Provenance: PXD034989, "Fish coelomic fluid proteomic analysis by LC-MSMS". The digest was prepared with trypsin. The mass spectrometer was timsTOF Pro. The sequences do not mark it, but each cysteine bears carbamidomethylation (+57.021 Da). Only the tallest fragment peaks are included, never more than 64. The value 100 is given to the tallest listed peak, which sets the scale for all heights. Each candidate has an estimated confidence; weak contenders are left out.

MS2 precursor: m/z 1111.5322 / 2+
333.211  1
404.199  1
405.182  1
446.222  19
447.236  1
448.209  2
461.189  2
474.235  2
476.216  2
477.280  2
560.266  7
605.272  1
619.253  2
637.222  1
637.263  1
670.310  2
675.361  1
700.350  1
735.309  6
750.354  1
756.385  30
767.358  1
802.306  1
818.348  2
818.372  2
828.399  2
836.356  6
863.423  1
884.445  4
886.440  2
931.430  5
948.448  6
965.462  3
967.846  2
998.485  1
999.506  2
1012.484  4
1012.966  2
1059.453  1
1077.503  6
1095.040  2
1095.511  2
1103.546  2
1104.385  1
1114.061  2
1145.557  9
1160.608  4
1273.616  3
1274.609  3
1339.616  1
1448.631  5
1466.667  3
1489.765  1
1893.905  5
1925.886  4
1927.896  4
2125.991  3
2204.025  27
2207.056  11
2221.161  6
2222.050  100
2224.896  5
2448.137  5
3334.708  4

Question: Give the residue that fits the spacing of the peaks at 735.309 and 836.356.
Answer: gap=101.047; residue=threonine (T); residue mass=101.048

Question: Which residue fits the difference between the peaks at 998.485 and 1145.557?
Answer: Observed 147.072, residue mass 147.068, matched to phenylalanine (F).

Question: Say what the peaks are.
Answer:
- y4, 446.222
- y5, 560.266
- y7, 756.385
- y8, 884.445
- y9, 998.485
- y10, 1145.557
- y11, 1273.616
- y16, 1893.905
- b4, 476.216
- b6, 735.309
- b7, 836.356
- b9, 1077.503
- b12, 1466.667
- b7-H2O, 818.348
- b8-H2O, 931.430
- p, 2222.050
- int(QMTL), 474.235
- y11 13C, 1274.609

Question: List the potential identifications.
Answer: AQEFQMTLQFNQPVNPSDK
Chance of being right: 0.99